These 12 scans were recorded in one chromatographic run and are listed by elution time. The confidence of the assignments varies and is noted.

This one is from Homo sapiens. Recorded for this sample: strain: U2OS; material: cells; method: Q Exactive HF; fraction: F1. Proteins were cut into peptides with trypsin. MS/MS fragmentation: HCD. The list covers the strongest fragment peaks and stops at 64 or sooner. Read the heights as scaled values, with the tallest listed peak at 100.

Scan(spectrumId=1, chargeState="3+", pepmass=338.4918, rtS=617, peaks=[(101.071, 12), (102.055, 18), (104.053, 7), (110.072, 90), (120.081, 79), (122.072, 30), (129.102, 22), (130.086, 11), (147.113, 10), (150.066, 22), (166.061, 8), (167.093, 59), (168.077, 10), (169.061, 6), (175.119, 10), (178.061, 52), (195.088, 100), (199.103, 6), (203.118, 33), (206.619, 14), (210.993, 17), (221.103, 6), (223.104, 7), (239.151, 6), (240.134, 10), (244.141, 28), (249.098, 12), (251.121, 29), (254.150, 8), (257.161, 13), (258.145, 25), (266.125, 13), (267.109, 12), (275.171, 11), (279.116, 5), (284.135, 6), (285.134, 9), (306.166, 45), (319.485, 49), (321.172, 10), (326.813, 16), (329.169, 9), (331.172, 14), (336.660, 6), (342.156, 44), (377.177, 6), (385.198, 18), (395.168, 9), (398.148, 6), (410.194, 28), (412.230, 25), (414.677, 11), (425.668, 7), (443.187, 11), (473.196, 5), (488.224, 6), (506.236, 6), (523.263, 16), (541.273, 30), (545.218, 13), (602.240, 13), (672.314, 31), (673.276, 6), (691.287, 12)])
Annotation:
- immonium Q, 101.071
- immonium E, 102.055
- immonium M, 104.053
- immonium H, 110.072
- immonium F, 120.081
- y1-18, 129.102
- y1-17, 130.086
- y1, 147.113
- a2, 167.093
- b2, 195.088
- y3^2+, 206.619
- internal EH-18, 249.098
- internal FM-28, 251.121
- y2-18, 257.161
- y2-17, 258.145
- internal HQ, 266.125
- internal EH, 267.109
- y2, 275.171
- internal FM, 279.116
- internal HF, 285.134
- y7^3+, 319.485
- y5^2+, 336.660
- b3, 342.156
- internal EHQ, 395.168
- internal MEH, 398.148
- y6^2+, 410.194
- y3, 412.230
- b7-17^2+, 425.668
- b4, 473.196
- y4-18, 523.263
- y4, 541.273
- internal HFME, 545.218
- b5, 602.240
- y5, 672.314
ID: GHFMEHQK (0.99)

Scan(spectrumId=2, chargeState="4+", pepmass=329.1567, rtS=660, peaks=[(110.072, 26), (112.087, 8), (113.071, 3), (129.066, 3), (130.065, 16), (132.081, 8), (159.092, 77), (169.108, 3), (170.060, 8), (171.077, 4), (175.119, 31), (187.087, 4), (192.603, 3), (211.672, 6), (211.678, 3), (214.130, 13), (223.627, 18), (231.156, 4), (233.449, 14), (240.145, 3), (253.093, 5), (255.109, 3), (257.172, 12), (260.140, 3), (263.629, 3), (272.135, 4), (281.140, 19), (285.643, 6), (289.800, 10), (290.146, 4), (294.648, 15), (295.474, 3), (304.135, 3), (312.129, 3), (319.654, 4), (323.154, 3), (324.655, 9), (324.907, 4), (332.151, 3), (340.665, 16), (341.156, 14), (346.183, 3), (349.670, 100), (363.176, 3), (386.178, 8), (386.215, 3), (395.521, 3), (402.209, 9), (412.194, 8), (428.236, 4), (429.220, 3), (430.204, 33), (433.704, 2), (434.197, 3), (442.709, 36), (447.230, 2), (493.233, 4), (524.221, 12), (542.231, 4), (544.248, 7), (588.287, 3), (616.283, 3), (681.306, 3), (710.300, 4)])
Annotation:
- immonium H, 110.072
- immonium R-17, 112.087
- immonium W, 159.092
- y1, 175.119
- b2, 214.130
- y3^2+, 223.627
- y5^3+, 233.449
- internal HD, 253.093
- y2-18, 272.135
- y4^2+, 281.140
- y2, 290.146
- y6^3+, 295.474
- b3-17, 312.129
- parent-18^4+, 324.655
- parent-18^4+ 13C, 324.907
- y5-18^2+, 340.665
- y5-17^2+, 341.156
- y5^2+, 349.670
- a4, 402.209
- b4-18, 412.194
- y3-18, 428.236
- y3-17, 429.220
- b4, 430.204
- y6-18^2+, 433.704
- y6-17^2+, 434.197
- y6^2+, 442.709
- y7^2+, 493.233
- internal HDRD, 524.221
- y8-17^2+, 542.231
- y4-17, 544.248
- a5, 588.287
- b5, 616.283
- y5-17, 681.306
ID: RGDTWHDRDR (0.99)

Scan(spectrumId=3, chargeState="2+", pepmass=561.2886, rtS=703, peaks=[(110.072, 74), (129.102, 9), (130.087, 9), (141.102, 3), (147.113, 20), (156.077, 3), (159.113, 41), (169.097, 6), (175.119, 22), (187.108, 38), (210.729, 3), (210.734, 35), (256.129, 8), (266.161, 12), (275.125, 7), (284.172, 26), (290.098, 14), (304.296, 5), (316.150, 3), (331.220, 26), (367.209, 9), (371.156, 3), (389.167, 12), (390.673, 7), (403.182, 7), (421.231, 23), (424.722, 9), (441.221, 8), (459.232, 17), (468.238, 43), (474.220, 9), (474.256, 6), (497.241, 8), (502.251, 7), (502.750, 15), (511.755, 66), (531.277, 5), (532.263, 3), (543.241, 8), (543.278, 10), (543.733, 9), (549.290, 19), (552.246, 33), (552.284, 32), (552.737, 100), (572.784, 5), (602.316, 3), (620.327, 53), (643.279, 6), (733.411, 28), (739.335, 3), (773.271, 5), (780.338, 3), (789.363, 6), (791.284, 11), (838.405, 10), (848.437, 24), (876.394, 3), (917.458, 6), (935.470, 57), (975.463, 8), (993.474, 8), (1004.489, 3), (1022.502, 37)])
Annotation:
- immonium H, 110.072
- y1-18, 129.102
- y1-17, 130.087
- y1, 147.113
- a2, 159.113
- b2-18, 169.097
- b2, 187.108
- b3-18, 256.129
- y2-18, 266.161
- internal HH, 275.125
- y2, 284.172
- internal SSD, 290.098
- internal SDL, 316.150
- y6^2+, 367.209
- b4-18, 371.156
- b4, 389.167
- internal QHH, 403.182
- y3, 421.231
- y7^2+, 424.722
- y8-18^2+, 459.232
- y8^2+, 468.238
- internal AQHH, 474.220
- a5, 474.256
- b5, 502.251
- y9-18^2+, 502.750
- y9^2+, 511.755
- y4-18, 531.277
- y4-17, 532.263
- y4, 549.290
- parent-18^2+, 552.284
- y5, 620.327
- y6, 733.411
- b8, 838.405
- y7, 848.437
- y8-18, 917.458
- y8, 935.470
- b9, 975.463
- y9-18, 1004.489
- y9, 1022.502
ID: VSSDLAQHHK (0.99)

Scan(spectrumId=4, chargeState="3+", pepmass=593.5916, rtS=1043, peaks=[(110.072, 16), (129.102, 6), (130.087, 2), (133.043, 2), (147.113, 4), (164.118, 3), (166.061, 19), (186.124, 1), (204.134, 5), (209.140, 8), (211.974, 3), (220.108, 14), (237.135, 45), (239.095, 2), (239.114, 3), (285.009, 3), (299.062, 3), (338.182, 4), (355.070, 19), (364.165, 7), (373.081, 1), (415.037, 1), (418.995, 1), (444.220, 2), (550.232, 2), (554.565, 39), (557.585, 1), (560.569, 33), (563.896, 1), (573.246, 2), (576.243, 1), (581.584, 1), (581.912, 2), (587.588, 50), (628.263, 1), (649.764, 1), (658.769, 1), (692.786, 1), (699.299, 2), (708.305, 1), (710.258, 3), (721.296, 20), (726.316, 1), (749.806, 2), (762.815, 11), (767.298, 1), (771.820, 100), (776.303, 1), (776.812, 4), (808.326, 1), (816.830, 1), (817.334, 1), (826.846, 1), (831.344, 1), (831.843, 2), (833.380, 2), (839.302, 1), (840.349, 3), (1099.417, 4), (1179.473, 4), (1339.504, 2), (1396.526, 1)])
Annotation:
- immonium H, 110.072
- y1-18, 129.102
- y1-17, 130.087
- immonium C(cam), 133.043
- y1, 147.113
- y2-18, 186.124
- y2, 204.134
- a2, 209.140
- b2, 237.135
- internal HT, 239.114
- b3, 338.182
- y3, 364.165
- internal TGER, 444.220
- y5, 550.232
- y14^3+, 560.569
- parent-18^3+, 587.588
- y10^2+, 628.263
- y11^2+, 692.786
- b12-18^2+, 699.299
- b12^2+, 708.305
- y6, 710.258
- y12^2+, 721.296
- y13-18^2+, 762.815
- y13^2+, 771.820
- b14^2+, 816.830
- b14^2+ 13C, 817.334
- y14-18^2+, 831.344
- y14-17^2+, 831.843
- y7, 839.302
- y14^2+, 840.349
- y9, 1099.417
ID: VHTGERPYEC(cam)GEC(cam)GK (0.75); or VHTGERPYQ(deam)C(cam)GEC(cam)GK (0.10)
The fragments do not clearly separate these candidates.

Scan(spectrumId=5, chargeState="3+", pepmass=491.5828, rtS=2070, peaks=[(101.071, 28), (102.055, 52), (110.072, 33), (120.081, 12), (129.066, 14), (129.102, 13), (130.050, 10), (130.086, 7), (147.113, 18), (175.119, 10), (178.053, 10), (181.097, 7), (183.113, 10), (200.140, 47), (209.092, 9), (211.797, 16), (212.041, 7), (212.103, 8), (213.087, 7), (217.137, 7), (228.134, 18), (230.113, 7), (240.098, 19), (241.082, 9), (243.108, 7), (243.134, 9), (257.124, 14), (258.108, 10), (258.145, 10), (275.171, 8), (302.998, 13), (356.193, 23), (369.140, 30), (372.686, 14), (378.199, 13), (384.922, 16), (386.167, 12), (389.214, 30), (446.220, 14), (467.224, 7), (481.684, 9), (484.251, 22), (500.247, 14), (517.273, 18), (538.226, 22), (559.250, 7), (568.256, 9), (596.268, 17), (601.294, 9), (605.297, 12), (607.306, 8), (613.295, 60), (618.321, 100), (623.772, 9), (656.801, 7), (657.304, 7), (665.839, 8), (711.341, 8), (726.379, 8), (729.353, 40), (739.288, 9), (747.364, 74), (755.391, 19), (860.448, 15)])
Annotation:
- immonium Q, 101.071
- immonium E, 102.055
- y1-18, 129.102
- y1-17, 130.086
- y1, 147.113
- a2, 200.140
- internal TQ-18, 212.103
- b2, 228.134
- internal TQ, 230.113
- internal QE-18, 240.098
- internal QN, 243.108
- internal EL, 243.134
- internal QQ, 257.124
- internal QE, 258.108
- y2-17, 258.145
- y2, 275.171
- b3, 356.193
- internal QQE, 386.167
- y3, 389.214
- b4-17, 467.224
- b4, 484.251
- y4-17, 500.247
- y4, 517.273
- b5-17, 596.268
- y5-17, 601.294
- b5, 613.295
- y5, 618.321
- b6, 726.379
- y6-18, 729.353
- y6, 747.364
- y7, 860.448
ID: NLQQELETQNQK (0.99)

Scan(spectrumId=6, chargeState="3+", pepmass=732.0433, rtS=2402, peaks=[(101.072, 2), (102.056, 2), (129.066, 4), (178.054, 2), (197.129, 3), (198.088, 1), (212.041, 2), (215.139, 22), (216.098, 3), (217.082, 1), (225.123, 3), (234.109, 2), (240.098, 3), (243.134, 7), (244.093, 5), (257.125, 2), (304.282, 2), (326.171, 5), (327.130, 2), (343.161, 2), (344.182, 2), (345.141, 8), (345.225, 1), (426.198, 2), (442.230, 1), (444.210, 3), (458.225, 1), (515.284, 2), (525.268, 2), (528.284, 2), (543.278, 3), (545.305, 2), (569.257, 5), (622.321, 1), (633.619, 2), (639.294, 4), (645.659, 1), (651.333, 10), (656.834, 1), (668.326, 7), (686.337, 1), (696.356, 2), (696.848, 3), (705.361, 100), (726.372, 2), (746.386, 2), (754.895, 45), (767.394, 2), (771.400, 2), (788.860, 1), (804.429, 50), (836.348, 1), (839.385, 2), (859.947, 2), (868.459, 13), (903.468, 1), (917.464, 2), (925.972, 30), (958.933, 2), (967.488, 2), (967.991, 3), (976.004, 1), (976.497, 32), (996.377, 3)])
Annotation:
- immonium Q, 101.072
- a1, 102.056
- internal VP, 197.129
- a2, 215.139
- internal N(deam)Q-28, 216.098
- internal TN(deam), 217.082
- b2-18, 225.123
- b2, 243.134
- internal N(deam)Q, 244.093
- b3-18, 326.171
- internal TN(deam)Q-18, 327.130
- internal N(deam)QV, 343.161
- b3, 344.182
- internal TN(deam)Q, 345.141
- y3, 345.225
- internal QPEA, 426.198
- internal N(deam)QVV, 442.230
- internal TN(deam)QV, 444.210
- internal ITN(deam)Q, 458.225
- y9^2+, 528.284
- y5, 545.305
- b5-18, 569.257
- y17^3+, 651.333
- y11^2+, 656.834
- b6-18, 668.326
- b6, 686.337
- y12-18^2+, 696.356
- y12-17^2+, 696.848
- y12^2+, 705.361
- parent-17^3+, 726.372
- y13-17^2+, 746.386
- y13^2+, 754.895
- b7-18, 767.394
- y7, 771.400
- y14^2+, 804.429
- y15-17^2+, 859.947
- y15^2+, 868.459
- y16-17^2+, 917.464
- y16^2+, 925.972
- y17-18^2+, 967.488
- y17-17^2+, 967.991
- y17^2+, 976.497
ID: EITN(deam)QVVPQERQPEAELGR (0.85); or EITNQ(deam)VVPQERQPEAELGR (0.15)
The peaks do not settle the modification site.

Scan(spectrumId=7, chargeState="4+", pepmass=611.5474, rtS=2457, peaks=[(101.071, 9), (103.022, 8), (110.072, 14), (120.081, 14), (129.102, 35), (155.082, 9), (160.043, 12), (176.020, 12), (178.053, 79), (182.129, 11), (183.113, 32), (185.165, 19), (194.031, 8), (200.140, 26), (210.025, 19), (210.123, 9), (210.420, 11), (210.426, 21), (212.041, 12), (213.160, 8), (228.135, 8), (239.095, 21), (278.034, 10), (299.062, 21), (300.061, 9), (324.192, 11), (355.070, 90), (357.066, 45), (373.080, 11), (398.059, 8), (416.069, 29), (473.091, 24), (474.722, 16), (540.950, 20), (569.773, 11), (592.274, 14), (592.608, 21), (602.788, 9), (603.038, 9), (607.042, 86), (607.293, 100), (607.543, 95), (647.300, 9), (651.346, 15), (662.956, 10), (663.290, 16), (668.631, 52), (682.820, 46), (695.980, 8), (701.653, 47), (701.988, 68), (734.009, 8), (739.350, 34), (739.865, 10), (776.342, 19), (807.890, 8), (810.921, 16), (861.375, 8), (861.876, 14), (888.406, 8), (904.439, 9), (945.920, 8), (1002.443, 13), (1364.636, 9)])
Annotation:
- a1, 101.071
- immonium H, 110.072
- immonium F, 120.081
- y1-18, 129.102
- a2, 200.140
- b2-18, 210.123
- b2, 228.135
- b3-17, 324.192
- b8-18^2+, 474.722
- y9^2+, 569.773
- y14^3+, 592.274
- y14^3+ 13C, 592.608
- parent-18^4+, 607.042
- parent-17^4+, 607.293
- parent-17^4+ 13C, 607.543
- y5, 647.300
- b6-18, 651.346
- y16^3+, 668.631
- y11^2+, 682.820
- y17^3+, 701.653
- y17^3+ 13C, 701.988
- y6, 776.342
- y13^2+, 807.890
- y7, 904.439
- y16^2+, 1002.443
- y11, 1364.636
ID: QVIVNDC(cam)HLPESFKEEENQK (0.99)

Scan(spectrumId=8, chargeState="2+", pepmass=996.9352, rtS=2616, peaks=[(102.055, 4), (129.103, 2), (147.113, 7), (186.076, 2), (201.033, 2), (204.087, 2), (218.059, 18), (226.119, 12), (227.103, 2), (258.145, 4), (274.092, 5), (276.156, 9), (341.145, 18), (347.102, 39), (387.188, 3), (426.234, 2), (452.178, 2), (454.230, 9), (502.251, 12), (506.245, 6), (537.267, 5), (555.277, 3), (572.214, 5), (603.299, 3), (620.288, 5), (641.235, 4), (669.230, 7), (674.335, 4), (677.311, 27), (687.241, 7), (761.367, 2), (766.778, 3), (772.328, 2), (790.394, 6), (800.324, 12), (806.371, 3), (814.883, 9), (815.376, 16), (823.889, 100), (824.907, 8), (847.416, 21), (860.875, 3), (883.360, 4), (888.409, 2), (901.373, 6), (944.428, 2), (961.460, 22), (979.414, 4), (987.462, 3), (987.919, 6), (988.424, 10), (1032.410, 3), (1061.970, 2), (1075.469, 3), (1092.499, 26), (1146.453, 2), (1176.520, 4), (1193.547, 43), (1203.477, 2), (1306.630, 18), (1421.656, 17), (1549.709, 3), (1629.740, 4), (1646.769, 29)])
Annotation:
- immonium E, 102.055
- y1-18, 129.103
- y1, 147.113
- b2, 218.059
- internal PQ, 226.119
- internal EP, 227.103
- y2-18, 258.145
- y2, 276.156
- internal PQD, 341.145
- b3, 347.102
- y3-18, 387.188
- internal PQDL, 454.230
- y4, 506.245
- internal PQDLT, 555.277
- b5, 572.214
- y5, 620.288
- b6-18, 669.230
- y6, 677.311
- b6, 687.241
- a7, 772.328
- y7, 790.394
- b7, 800.324
- y15-18^2+, 814.883
- y15-17^2+, 815.376
- y15^2+, 823.889
- y8, 847.416
- b8-18, 883.360
- y16^2+, 888.409
- b8, 901.373
- y9-17, 944.428
- y9, 961.460
- parent-17^2+, 988.424
- b9, 1032.410
- y10-17, 1075.469
- y10, 1092.499
- b10, 1146.453
- y11-17, 1176.520
- y11, 1193.547
- b11, 1203.477
- y12, 1306.630
- y13, 1421.656
- y14, 1549.709
- y15-17, 1629.740
- y15, 1646.769
ID: C(cam)GEPQDLTMNGLGNTEEK (0.99)

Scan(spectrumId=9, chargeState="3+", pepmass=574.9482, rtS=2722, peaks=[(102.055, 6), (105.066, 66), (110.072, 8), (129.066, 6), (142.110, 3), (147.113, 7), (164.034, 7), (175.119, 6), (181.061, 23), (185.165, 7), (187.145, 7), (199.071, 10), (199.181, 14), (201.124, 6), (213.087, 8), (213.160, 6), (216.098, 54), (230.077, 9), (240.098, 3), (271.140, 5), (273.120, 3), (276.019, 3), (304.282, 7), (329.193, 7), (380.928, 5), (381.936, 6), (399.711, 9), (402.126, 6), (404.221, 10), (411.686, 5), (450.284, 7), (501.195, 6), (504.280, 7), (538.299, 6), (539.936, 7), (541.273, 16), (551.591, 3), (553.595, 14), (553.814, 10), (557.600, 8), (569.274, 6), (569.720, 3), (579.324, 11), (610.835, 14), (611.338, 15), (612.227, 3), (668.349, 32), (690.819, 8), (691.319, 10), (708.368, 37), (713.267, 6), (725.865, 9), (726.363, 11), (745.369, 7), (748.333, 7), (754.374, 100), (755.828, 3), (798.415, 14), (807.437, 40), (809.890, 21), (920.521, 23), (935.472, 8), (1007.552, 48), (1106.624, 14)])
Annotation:
- immonium E, 102.055
- y1, 147.113
- internal LV-28, 185.165
- b2-17, 199.071
- internal SL, 201.124
- internal LV, 213.160
- b2, 216.098
- internal N(deam)N, 230.077
- b3, 273.120
- internal GDN(deam)N, 402.126
- y6^2+, 404.221
- y3, 450.284
- y8^2+, 504.280
- y9^2+, 553.814
- parent-17^3+, 569.274
- y4, 579.324
- y10^2+, 610.835
- y10^2+ 13C, 611.338
- y11^2+, 668.349
- y5, 708.368
- y12^2+, 725.865
- y12^2+ 13C, 726.363
- y13-18^2+, 745.369
- y13^2+, 754.374
- y6, 807.437
- y14-17^2+, 809.890
- y7, 920.521
- y8, 1007.552
- y9, 1106.624
ID: SQGDN(deam)NVSLVEEFRK (0.85); or SQGDNN(deam)VSLVEEFRK (0.15)
The peaks do not settle the modification site.

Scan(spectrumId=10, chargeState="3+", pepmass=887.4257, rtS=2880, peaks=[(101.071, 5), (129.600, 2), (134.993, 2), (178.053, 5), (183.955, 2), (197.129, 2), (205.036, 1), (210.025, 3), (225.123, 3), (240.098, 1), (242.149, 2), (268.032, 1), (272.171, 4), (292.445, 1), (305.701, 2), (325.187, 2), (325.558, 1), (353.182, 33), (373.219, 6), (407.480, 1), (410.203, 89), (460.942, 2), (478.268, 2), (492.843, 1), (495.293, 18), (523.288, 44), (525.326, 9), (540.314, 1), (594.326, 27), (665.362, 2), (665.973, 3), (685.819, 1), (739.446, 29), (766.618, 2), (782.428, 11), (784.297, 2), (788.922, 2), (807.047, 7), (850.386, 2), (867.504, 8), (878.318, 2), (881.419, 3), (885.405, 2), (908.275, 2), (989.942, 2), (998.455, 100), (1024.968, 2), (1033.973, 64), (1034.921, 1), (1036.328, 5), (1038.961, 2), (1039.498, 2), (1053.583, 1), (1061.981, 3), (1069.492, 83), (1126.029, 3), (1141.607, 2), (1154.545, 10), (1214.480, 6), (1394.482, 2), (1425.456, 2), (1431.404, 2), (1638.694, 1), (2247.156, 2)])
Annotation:
- immonium Q, 101.071
- a2, 197.129
- b2, 225.123
- internal LQ, 242.149
- y2, 272.171
- a3, 325.187
- b3, 353.182
- b4, 410.203
- a5, 495.293
- b5, 523.288
- y4, 525.326
- b6, 594.326
- b7, 665.362
- y6, 782.428
- parent-18^3+, 881.419
- y15^2+, 885.405
- y17-17^2+, 989.942
- y17^2+, 998.455
- y18-18^2+, 1024.968
- y18^2+, 1033.973
- y19^2+, 1069.492
- y20^2+, 1126.029
ID: (pyro)-QLQGLAAPEAGTQEEQEDQEPRPR (0.90)
Probable second peptide in the scan: SC(cam)DDEDWQPGLVTPR, 2+, precursor 887.89. Ions: y3 373.219, y7 739.446, y8 867.504, b7 908.275, b8 1036.328, y9 1053.583

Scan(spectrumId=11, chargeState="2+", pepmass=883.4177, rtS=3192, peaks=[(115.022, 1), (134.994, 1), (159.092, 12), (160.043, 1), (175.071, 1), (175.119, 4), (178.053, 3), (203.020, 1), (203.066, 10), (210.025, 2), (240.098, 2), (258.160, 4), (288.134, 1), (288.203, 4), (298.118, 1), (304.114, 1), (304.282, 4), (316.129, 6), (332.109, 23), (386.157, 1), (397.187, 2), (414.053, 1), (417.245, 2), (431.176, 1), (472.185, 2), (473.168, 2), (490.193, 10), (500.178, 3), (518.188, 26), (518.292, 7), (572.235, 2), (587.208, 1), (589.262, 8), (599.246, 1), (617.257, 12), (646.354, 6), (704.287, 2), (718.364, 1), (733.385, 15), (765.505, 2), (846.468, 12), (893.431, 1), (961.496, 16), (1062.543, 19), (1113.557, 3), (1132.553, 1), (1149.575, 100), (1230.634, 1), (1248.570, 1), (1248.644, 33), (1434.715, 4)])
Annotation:
- immonium W, 159.092
- a2, 175.071
- y1, 175.119
- b2, 203.066
- internal EW-28, 288.134
- y2, 288.203
- internal EW-18, 298.118
- a3, 304.114
- internal EW, 316.129
- b3, 332.109
- y3, 417.245
- a4, 490.193
- b4-18, 500.178
- b4, 518.188
- y4, 518.292
- a5, 589.262
- b5-18, 599.246
- b5, 617.257
- y5, 646.354
- b6, 704.287
- y6, 733.385
- y7, 846.468
- y8, 961.496
- y9, 1062.543
- y10-17, 1132.553
- y10, 1149.575
- y11-18, 1230.634
- y11, 1248.644
- y12, 1434.715
ID: SDEWVSTDLSQTELR (0.99)

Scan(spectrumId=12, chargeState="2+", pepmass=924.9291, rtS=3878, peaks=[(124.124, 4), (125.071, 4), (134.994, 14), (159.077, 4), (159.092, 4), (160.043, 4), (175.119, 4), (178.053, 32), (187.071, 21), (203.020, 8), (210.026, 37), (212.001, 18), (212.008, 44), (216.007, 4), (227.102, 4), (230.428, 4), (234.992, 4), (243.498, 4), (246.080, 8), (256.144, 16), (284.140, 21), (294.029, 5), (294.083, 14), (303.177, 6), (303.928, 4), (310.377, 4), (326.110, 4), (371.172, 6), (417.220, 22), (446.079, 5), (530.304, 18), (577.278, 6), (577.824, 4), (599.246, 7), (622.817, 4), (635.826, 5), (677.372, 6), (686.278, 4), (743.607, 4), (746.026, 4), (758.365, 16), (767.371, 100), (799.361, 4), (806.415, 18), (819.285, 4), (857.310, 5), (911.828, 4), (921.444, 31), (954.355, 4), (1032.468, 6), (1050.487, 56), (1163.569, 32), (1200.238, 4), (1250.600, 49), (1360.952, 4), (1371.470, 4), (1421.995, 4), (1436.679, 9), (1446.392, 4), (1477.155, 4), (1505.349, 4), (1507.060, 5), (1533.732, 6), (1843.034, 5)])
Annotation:
- a2, 159.077
- immonium W, 159.092
- y1, 175.119
- b2, 187.071
- internal EP, 227.102
- internal PW-28, 256.144
- internal PW, 284.140
- y2, 303.177
- internal PWS, 371.172
- y3, 417.220
- y4, 530.304
- b5, 599.246
- y5, 677.372
- b6, 686.278
- y12-18^2+, 758.365
- y12^2+, 767.371
- b7, 799.361
- y6, 806.415
- y7, 921.444
- y8-18, 1032.468
- y8, 1050.487
- y9, 1163.569
- y10, 1250.600
- y11, 1436.679
- y12, 1533.732
ID: GEEPWSLEDEFLNQR (0.99)